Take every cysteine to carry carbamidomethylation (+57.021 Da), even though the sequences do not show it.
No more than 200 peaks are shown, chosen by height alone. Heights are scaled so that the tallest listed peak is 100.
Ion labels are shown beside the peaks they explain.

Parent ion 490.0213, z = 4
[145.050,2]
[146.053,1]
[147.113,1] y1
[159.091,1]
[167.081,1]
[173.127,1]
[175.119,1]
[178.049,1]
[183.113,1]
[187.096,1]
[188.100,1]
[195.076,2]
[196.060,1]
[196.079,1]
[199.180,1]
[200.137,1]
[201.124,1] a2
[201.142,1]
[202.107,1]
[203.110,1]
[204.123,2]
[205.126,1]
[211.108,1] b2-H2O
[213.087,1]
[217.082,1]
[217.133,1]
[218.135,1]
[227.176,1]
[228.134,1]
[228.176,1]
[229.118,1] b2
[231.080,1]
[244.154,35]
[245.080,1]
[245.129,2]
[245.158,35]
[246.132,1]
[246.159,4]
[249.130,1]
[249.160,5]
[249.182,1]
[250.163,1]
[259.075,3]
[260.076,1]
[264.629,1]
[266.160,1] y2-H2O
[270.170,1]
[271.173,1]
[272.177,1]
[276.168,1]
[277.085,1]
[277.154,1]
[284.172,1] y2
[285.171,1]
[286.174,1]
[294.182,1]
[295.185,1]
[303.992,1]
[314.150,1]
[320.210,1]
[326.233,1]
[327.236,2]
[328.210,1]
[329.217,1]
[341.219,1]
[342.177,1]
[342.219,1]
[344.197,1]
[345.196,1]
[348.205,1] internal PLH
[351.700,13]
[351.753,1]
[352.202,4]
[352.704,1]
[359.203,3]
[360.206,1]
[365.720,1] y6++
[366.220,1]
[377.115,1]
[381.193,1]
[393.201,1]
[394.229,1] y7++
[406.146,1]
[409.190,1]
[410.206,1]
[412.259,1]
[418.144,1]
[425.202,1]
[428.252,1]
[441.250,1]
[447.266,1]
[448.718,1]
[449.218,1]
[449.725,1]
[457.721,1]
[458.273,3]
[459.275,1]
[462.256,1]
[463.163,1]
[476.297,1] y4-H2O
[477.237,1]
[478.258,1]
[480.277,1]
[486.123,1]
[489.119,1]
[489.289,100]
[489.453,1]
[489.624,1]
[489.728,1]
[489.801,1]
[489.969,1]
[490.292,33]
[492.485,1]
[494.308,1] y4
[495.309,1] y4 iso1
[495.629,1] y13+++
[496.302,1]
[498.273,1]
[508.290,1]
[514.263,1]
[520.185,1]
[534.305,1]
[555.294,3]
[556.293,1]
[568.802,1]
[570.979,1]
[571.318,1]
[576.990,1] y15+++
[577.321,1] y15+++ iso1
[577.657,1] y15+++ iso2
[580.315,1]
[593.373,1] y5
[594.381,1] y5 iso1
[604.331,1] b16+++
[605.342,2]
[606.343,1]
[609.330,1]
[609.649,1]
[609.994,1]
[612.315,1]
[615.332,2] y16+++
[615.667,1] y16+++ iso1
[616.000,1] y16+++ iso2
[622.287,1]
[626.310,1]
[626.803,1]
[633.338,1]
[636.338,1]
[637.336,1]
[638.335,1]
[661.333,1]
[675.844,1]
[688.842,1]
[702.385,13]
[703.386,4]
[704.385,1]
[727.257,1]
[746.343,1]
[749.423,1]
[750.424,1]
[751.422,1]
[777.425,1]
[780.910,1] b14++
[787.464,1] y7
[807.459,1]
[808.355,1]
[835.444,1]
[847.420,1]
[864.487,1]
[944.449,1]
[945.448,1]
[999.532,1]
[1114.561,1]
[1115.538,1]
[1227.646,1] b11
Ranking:
- LDEDFRPLALGHVPLHK (fairly high)
Modified residues: none
Chemical formula: C90H141N25O24
Precursor error: -1.0 ppm
Share of listed intensity explained: 4%
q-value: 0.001
From protein: Lactoperoxidase (PXDN, A0A3Q1LMN6)
Position in protein: 1081-1097
Taxon: Bos taurus
Stretches of unproven order: E3-D4, F5-L10

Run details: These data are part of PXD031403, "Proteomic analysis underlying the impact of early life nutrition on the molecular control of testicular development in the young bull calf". Sample organism: Bos taurus. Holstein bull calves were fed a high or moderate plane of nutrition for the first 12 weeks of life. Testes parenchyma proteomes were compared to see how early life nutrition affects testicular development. Experimental condition: material: testes parenchyma. The digesting enzyme was trypsin. Fragmentation: HCD; instrument: Q Exactive.